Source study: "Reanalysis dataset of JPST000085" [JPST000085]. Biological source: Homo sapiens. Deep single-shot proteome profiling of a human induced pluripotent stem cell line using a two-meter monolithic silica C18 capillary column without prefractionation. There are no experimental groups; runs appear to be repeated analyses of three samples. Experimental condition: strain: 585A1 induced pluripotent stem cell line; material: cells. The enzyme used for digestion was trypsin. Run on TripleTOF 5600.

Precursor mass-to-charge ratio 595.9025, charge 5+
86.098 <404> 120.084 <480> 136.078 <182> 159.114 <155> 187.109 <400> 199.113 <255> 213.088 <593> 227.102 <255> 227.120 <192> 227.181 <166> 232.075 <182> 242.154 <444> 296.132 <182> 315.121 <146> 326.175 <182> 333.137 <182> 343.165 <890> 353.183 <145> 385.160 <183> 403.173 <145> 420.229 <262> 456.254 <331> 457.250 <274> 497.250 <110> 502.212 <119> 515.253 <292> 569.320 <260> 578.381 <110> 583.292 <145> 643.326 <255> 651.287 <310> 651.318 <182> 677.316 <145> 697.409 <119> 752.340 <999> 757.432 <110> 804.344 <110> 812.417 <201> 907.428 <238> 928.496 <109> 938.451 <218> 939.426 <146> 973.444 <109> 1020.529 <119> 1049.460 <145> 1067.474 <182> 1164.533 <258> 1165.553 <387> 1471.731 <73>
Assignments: 86.10 = imm L/I, 187.11 = a2, 343.17 = b3, 420.23 = y3, 456.25 = b4, 569.32 = b5, 651.29 = y5, 752.34 = y6, 938.45 = y8, 1049.46 = y9-H2O, 1067.47 = y9, 1164.53 = y10
Best hit: DVQLLQLC[+57.0215]LQQFPDIPESVTC[+57.0215]AC[+57.0215]LK
Posterior probability: 90%
Competing matches: none
Calculated monoisotopic mass: 2974.4602 Da | Error: +5.3 ppm | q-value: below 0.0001 | Neutral mass: 2974.476 Da